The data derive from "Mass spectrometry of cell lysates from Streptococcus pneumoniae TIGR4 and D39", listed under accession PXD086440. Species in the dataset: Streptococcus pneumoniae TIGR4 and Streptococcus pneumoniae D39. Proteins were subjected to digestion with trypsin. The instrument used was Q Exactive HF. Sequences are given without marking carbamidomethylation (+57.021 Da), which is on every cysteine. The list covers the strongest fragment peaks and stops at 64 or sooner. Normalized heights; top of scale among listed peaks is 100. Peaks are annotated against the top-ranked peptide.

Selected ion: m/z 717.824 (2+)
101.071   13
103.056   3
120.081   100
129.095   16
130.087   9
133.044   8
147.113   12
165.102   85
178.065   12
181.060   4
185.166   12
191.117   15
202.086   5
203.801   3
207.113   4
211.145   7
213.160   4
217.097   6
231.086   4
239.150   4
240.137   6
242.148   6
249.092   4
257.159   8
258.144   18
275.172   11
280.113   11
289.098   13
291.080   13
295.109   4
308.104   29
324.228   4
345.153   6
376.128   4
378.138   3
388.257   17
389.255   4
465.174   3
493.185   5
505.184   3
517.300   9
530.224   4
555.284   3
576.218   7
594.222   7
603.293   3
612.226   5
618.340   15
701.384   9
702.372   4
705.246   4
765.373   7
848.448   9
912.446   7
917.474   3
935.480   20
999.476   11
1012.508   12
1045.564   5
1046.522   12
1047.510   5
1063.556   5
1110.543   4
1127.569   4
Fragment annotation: y1 +K (147.113); y2 +Q (275.172); y3 +L (388.257); y4 +E (517.300); y5 +T (618.340); y6 +M[Oxidation] (765.373); y7 +F (912.446); y8 +S (999.476); b2 +FC (308.104); y1-NH3 (130.087); y2-H2O (257.159); y2-NH3 (258.144); y6-CH4SO (701.384); y7-CH4SO (848.448); y8-CH4SO (935.480); b4-H2O (505.184); a2 (280.113); internal CQS (376.128); Q immonium (101.071); F immonium (120.081); C(cam) immonium (133.044)
Rank 1: FCQSFM[Oxidation]TELQK (confidence 99%)
Mods: oxidation on M6
Chemical formula: C62H95N15O20S2
Theoretical neutral mass: 1433.6319 Da
From protein: Glutamate dehydrogenase (gdhA, A0A0H2ZR49)
Protein's organism: Streptococcus pneumoniae